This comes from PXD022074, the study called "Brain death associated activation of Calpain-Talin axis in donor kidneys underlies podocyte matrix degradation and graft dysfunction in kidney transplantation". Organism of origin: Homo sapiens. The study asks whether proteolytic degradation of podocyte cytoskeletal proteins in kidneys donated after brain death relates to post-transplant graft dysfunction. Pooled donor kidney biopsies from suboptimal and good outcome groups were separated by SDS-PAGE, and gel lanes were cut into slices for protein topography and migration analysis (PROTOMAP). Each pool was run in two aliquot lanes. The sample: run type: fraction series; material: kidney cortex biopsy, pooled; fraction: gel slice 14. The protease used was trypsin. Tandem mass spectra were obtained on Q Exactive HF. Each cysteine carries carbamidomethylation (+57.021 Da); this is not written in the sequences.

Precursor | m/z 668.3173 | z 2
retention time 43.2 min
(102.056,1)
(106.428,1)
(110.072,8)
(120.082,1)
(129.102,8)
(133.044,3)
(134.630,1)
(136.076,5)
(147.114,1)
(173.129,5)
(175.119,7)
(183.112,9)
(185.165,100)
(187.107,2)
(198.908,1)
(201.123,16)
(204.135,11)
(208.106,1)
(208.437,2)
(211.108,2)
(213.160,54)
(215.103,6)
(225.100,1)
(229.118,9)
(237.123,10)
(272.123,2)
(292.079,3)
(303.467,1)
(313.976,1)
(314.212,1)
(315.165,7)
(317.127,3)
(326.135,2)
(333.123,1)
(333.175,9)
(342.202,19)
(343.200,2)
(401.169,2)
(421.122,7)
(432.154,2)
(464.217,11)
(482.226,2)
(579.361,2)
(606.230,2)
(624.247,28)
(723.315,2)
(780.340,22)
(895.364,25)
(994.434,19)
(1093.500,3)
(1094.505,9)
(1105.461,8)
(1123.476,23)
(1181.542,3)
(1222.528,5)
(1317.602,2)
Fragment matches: 147.11 y1, 204.14 y2, 333.18 y3, 464.22 y4, 624.25 y5, 723.32 y6, 780.34 y7, 895.36 y8, 994.43 y9, 1123.48 y10, 213.16 b2, 342.20 b3, 129.10 y1-H2O, 187.11 y2-NH3, 315.17 y3-H2O, 1105.46 y10-H2O, 185.17 a2, 201.12 internal VE-CO, 211.11 internal VE-H2O, 215.10 internal VN(+0.98), 229.12 internal VE, 272.12 internal VN(+0.98)G, 292.08 internal CM, 317.13 internal GVC, 401.17 internal EVN(+0.98)G, 421.12 internal CME, 432.15 internal N(+0.98)GVC, 102.06 imm(E), 133.04 imm(C(cam))
Peptide: IVEVN(+0.98)GVCMEGK
Probability: 99%
Modifications: deamidation on N5
Mass error: -0.7 ppm
Cleavages seen: 10 of 11
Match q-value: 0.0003
Protein: Na(+)/H(+) exchange regulatory cofactor NHE-RF1 (NHERF1, O14745)
Protein's organism: Homo sapiens
Neutral mass: 1334.620 Da
Order not shown by the fragments: I1-V2